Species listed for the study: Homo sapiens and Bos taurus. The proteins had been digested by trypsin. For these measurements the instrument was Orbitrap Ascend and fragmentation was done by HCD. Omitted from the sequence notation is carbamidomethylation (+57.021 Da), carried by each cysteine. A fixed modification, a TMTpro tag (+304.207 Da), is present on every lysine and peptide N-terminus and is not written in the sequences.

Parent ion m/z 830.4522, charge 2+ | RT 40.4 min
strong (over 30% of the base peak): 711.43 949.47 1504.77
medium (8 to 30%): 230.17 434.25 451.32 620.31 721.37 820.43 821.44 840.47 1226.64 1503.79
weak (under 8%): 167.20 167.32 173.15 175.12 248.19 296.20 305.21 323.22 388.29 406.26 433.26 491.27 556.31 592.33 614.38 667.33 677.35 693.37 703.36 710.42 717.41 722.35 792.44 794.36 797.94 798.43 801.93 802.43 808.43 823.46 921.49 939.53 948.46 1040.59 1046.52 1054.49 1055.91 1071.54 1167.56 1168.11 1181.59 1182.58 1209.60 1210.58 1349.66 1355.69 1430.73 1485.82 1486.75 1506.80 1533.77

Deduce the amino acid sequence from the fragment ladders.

Since the precursor at m/z 830.4522 has charge 2+, its neutral mass is 1658.890 Da.

Series: y; read from: C-terminus; start: water plus a proton (19.018):
y1 451.32: +432.30 = K(+304.21)
y2 614.38: +163.06 = Y
y3 711.43: +97.05 = P
y4 840.47: +129.04 = E
y5 939.53: +99.06 = V
y6 1040.59: +101.06 = T
y8 1226.64: +186.05 = a gap that may be A + D, or E + G (this step gives no order)
Subtract the last y ion from the whole peptide (MH+): 433.26 = E with the terminal +304.21

b ladder (N-terminus first), start = proton (1.007):
b1 434.25: +433.24 = E with the terminal +304.21
b2 491.27: +57.02 = G
b3 620.31: +129.04 = E
b4 721.37: +101.06 = T
b5 820.43: +99.06 = V
b6 949.47: +129.04 = E
b7 1046.52: +97.05 = P
b8 1209.60: +163.08 = Y
The last b ion falls 432.29 short of MH+ minus water, which corresponds to K(+304.21)

Match: EGETVEPYK, calculated mass 1658.901 Da.

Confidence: 99%
Marked peaks: [(305.21, "tag ion"), (406.26, "a1"), (434.25, "b1"), (451.32, "y1"), (491.27, "b2"), (592.33, "a3"), (614.38, "y2"), (620.31, "b3"), (703.36, "b4-H2O"), (711.43, "y3"), (721.37, "b4"), (792.44, "a5"), (802.43, "b5-H2O"), (820.43, "b5"), (821.44, "precursor-H2O 2+"), (823.46, "y4-NH3"), (840.47, "y4"), (939.53, "y5"), (949.47, "b6"), (1040.59, "y6"), (1046.52, "b7"), (1181.59, "a8"), (1209.60, "b8"), (1226.64, "y8")]